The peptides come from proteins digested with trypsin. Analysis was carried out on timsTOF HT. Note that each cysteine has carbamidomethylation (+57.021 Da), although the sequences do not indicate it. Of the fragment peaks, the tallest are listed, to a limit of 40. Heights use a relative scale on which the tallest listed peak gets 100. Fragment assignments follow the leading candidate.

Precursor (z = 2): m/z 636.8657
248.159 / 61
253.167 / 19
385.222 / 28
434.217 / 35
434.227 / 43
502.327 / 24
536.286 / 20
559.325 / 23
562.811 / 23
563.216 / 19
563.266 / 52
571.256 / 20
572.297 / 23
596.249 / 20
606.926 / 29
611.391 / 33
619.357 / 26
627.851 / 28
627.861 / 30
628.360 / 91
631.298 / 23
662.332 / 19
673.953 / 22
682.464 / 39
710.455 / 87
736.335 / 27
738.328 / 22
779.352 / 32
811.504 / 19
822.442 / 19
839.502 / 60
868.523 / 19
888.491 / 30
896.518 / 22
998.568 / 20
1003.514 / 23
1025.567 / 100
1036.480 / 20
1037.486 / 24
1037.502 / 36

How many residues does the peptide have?
Residue count: 11.

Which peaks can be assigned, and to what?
{"y2 +TK": 248.16, "y4 +GE": 434.23, "y5 +E": 563.27, "y6 +V": 662.33, "y8 +LL": 888.49, "y9 +D": 1003.51, "b3 +IRD": 385.22, "b5 +LL": 611.39, "b6 +V": 710.46, "b7 +E": 839.50, "b8 +G": 896.52, "b9 +E": 1025.57, "b2-17": 253.17, "a6": 682.46, "a7": 811.50, "a8": 868.52, "prec-18(2+)": 627.86, "prec-17(2+)": 628.36}

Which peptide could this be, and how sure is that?
IRDLLVEGETK 99%

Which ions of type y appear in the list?
y2, y4, y5, y6, y8 and y9.

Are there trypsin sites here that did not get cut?
The chain stayed uncut after R2, which makes 1.

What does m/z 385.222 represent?
The peak at m/z 385.222 comes from b3, that is, the first 3 residues (IRD), charge 1+.

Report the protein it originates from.
Uncharacterized protein (NEF87_001187, A0ABY6HR78), residues 25 to 35.